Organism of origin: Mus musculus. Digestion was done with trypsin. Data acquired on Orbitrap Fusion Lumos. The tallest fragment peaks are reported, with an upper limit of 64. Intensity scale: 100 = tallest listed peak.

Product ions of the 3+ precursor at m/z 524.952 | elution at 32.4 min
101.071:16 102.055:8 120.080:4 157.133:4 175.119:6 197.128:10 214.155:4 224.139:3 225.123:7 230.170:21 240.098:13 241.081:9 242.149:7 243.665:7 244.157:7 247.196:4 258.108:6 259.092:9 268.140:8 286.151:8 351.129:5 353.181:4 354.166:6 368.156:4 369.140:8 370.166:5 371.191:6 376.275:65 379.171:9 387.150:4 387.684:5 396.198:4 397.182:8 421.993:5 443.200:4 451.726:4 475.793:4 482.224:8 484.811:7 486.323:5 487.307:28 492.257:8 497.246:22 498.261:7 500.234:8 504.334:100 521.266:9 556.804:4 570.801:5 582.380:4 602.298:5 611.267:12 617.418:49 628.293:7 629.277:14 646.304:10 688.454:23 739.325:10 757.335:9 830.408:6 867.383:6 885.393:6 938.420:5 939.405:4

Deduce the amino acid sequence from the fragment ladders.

Precursor m/z 524.952 at 3+ works out to 1571.834 Da neutral mass.

The y ions, taken from the C-terminus, build up from water plus a proton (19.018):
y1 376.275: +357.257 = K(+229.16)
y2 504.334: +128.059 = Q
y3 617.418: +113.084 = L/I
y4 688.454: +71.036 = A
The gap from the last y ion to the whole peptide (MH+) is 884.39, which corresponds to residues left unassigned

The b-ion series, read from the N-terminus, with a start of 1.007 (one proton):
b2 242.149: +241.142 = a gap consistent with L/I + Q
b3 371.191: +129.042 = E
b4 500.234: +129.043 = E
b5 629.277: +129.043 = E
b6 757.335: +128.058 = Q
b7 885.393: +128.058 = Q

So far the sequence reads <gap 241.142>EEEQQALQK[TMT6plex], with masses in place of the unread parts. Any L could be I.

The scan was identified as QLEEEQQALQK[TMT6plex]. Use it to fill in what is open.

QL accounts for the 241.142 gap (calc. 241.143).
Peptide mass: 1571.836 Da (calculated).

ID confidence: 99%
Fragment matches: 101.071 -> a1; 102.055 -> immonium E; 214.155 -> a2; 224.139 -> b2-H2O; 225.123 -> b2-NH3; 230.170 -> cleaved tag; 240.098 -> internal-EQ-H2O; 241.081 -> internal-EE-H2O; 242.149 -> b2; 244.157 -> y2-NH3++; 258.108 -> internal-EQ; 259.092 -> internal-EE; 353.181 -> b3-H2O; 354.166 -> b3-NH3; 369.140 -> internal-EEQ-H2O; 371.191 -> b3; 376.275 -> y1; 387.150 -> internal-EEQ; 482.224 -> b4-H2O; 486.323 -> y2-H2O; 487.307 -> y2-NH3; 500.234 -> b4; 504.334 -> y2; 611.267 -> b5-H2O; 617.418 -> y3; 629.277 -> b5; 688.454 -> y4; 739.325 -> b6-H2O; 757.335 -> b6; 867.383 -> b7-H2O; 885.393 -> b7; 938.420 -> b8-H2O; 939.405 -> b8-NH3